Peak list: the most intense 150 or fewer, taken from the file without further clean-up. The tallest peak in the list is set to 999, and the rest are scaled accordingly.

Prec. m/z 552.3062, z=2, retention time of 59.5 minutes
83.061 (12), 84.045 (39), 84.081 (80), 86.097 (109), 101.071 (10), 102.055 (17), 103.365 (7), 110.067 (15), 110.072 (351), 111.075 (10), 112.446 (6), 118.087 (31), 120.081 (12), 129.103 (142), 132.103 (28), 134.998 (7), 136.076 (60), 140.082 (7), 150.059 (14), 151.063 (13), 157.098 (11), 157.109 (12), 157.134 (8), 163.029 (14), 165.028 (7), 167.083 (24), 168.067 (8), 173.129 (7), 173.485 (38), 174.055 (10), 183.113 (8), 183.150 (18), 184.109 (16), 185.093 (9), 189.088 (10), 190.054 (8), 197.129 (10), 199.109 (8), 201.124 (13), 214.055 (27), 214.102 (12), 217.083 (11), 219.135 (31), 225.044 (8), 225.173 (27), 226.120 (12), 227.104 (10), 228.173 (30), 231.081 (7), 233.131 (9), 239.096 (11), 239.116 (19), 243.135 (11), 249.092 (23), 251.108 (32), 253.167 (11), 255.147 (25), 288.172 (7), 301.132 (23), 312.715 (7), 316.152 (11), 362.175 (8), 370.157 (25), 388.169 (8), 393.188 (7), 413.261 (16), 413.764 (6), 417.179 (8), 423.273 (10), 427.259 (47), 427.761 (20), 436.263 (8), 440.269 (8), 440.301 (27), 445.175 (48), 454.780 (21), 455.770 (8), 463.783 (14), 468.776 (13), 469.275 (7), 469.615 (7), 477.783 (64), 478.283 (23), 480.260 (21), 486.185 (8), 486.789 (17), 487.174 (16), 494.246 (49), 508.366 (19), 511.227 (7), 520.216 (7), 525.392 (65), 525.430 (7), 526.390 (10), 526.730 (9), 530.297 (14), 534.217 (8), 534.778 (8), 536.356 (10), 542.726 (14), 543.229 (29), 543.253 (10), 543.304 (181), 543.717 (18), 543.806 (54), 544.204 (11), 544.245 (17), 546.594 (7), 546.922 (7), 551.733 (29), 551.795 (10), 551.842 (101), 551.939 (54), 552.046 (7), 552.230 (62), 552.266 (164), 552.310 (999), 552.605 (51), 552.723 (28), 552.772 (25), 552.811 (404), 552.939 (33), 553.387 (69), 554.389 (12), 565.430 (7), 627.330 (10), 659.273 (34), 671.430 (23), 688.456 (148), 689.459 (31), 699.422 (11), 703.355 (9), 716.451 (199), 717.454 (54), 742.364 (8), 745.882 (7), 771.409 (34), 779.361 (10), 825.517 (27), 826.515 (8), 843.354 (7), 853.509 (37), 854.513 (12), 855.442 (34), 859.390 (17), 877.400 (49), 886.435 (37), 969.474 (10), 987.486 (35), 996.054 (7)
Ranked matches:
1) RLLGLYHTM (probable)
Molecular formula: C50H82N14O12S; Calculated mass: 1102.5957 Da; Matched intensity: 47%; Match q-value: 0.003; Protein: N-alpha-acetyltransferase 25, NatB auxiliary subunit (NAA25, Q14CX7); Precursor neutral mass: 1102.598 Da; Stretches of unproven order: R1-G4, L5-Y6
Peak annotations:
86.10: Imm-L/I
110.07: Imm-H
111.08: Imm-H isotope
136.08: Imm-Y
150.06: y1
251.11: y2
253.17: b2-NH3
370.16: y3-H2O
388.17: y3
423.27: b4-NH3
427.26: b7^2
427.76: b7^2 isotope
440.30: b4
468.78: b8-H2O^2
469.28: b8-H2O^2 isotope
477.78: b8^2
478.28: b8^2 isotope
536.36: b5-NH3
543.30: parent-H2O^2
543.81: parent-H2O^2 isotope
552.31: parent^2
688.46: a6
689.46: a6 isotope
699.42: b6-NH3
716.45: b6
717.45: b6 isotope
825.52: a7
826.52: a7 isotope
853.51: b7
854.51: b7 isotope
Probable co-eluting peptide: TM[+15.9949]LDFPQHV, 2+, precursor 552.26. Ions: y1 118.09, b2 249.09, y2 255.15, b3 362.18, y4 480.26, y5 627.33, y7 855.44

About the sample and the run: Derived from Homo sapiens. Conditions of this sample: run type: fraction series; strain: SK-N-MC expressing HLA-A*02:01; material: cells; health: Ewing sarcoma; treatment: interferon gamma; dose: 100 IU/mL; time: 24 h; extract: HLA class I peptides (bb7.2 immunoprecipitation); fraction: 2. No enzymatic digestion preceded the measurement of these peptides. Run on Orbitrap Fusion, fragmented with HCD.